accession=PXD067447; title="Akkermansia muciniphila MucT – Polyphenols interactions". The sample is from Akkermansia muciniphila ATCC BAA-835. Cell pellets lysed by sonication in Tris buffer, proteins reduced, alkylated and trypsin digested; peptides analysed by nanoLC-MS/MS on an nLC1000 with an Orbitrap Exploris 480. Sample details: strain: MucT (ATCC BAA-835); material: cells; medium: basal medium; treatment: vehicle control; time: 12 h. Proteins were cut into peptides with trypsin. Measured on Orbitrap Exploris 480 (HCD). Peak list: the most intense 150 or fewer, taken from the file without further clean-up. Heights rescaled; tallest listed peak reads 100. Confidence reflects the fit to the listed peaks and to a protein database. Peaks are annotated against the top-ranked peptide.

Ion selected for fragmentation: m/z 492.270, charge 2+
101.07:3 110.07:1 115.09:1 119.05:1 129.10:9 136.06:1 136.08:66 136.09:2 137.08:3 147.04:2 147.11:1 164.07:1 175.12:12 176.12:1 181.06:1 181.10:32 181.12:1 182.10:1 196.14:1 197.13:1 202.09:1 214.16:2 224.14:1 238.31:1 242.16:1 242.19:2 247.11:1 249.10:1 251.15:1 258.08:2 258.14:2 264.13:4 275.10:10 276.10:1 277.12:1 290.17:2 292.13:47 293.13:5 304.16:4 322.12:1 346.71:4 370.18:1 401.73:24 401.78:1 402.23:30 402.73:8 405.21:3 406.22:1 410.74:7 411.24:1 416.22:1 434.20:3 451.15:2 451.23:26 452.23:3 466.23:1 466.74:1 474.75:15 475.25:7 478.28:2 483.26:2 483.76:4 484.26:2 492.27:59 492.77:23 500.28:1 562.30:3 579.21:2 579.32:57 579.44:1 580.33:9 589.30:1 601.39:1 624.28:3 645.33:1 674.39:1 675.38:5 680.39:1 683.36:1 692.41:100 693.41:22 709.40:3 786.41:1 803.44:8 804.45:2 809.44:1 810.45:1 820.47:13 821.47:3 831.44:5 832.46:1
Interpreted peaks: y1 = 175.12, y2 = 304.16, y3 = 451.23, y4 = 579.32, y4 2+ = 290.17, y5 = 692.41, y5 2+ = 346.71, y6 = 820.47, y6 2+ = 410.74, b2 = 292.13, b3 = 405.21, y3-NH3 = 434.20, y4-NH3 = 562.30, y5-H2O = 674.39, y5-NH3 = 675.38, y6-NH3 = 803.44, y6-H2O 2+ = 401.73, y6-NH3 2+ = 402.23, b2-NH3 = 275.10, a2 = 264.13, p-H2O 2+ = 483.26, p-NH3 2+ = 483.76, p 2+ = 492.27, int. IK = 242.19, int. FE = 277.12, imm Q = 101.07, imm Y = 136.08, imm Y iso1 = 137.08, b2-NH3 iso1 = 276.10, b2 iso1 = 293.13, y6-NH3 2+ iso1 = 402.73, y6 2+ iso1 = 411.24, y3 iso1 = 452.23, p-NH3 2+ iso1 = 484.26, p 2+ iso1 = 492.77, y4 iso1 = 580.33, y5 iso1 = 693.41, y6-NH3 iso1 = 804.45, y6 iso1 = 821.47
Best match: YQIKFER
P(correct): 0.99
Modifications: none
Chemical formula: C46H70N12O12
Bond coverage: 6 of 6
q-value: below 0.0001
Protein's organism: Akkermansia muciniphila
Measured neutral mass: 982.525 Da